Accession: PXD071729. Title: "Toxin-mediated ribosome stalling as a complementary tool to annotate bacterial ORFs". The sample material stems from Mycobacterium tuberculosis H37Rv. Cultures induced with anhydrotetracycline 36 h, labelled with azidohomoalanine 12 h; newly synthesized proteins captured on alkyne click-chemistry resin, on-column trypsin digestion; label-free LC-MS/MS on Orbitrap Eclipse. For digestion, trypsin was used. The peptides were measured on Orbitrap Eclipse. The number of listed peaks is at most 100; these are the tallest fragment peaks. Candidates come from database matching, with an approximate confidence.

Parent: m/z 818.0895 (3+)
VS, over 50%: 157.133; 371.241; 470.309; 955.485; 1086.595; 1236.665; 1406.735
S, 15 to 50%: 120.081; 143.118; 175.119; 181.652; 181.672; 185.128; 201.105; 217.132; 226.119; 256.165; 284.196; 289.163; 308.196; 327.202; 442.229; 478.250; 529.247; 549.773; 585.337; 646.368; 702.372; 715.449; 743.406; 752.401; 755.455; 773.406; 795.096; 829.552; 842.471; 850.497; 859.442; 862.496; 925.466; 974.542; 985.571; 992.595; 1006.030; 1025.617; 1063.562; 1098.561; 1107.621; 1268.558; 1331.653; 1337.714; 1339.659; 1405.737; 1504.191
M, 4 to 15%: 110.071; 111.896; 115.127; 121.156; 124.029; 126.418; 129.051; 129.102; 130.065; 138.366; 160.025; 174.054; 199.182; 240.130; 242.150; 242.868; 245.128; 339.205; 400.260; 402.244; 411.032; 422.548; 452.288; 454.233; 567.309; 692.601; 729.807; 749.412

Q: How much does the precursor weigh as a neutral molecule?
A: M = (m/z − 1.00728) × 3 = 2451.247 Da.

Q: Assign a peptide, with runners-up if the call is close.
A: ALAADPPILLM(ox)DEPFSAVDPVVR (confidence 90%)

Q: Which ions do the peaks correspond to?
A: 175.119 y1 | 470.309 y4 | 585.337 y5 | 842.471 y8 | 1086.595 y10 | 1006.030 y18(2+) | 185.128 b2 | 256.165 b3 | 327.202 b4 | 442.229 b5 | 749.412 b8 | 862.496 b9 | 157.133 a2 | 308.196 int. PPI | 120.081 imm(F)

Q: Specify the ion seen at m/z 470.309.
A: The peak at m/z 470.309 is the ion y4, which here means the last 4 residues (PVVR), charge 1+.

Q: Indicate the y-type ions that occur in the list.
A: y1, y4, y5, y8, y10 and y18.